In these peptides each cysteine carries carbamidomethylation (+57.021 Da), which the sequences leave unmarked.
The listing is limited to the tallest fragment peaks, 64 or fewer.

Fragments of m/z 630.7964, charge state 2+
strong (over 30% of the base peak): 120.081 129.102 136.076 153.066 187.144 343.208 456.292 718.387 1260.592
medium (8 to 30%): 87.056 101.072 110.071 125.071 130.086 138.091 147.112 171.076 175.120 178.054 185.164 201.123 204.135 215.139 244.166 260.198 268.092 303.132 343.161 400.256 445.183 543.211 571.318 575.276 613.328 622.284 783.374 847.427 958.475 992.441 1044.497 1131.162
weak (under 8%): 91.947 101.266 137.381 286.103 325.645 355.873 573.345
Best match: [Acetyl]-AGDQEFDLPAR (moderate, 80%); or anything else (very weak, 20%)
Labelled peaks: y1 (175.120); y3 (343.208); y4 (456.292); y5 (571.318); y6 (718.387); y7 (847.427); b2 (171.076); b3 (286.103); b2-H2O (153.066); b3-H2O (268.092); p-NH3²⁺ (622.284); Q immonium (101.072); F immonium (120.081)

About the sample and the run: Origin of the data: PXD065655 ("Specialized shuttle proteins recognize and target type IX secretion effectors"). The analysed material came from Flavobacterium johnsoniae. Sample details: strain: CJ1827 (streptomycin-resistant derivative of ATCC 17061); material: cell lysate; medium: Casitone Yeast Extract (CYE); extract: anti-GFP co-immunoprecipitation after DSSO cross-linking. The sample was digested using trypsin. Instrument for these spectra: Q Exactive Plus. The software merged each recognised isotope cluster into one peak at charge 1.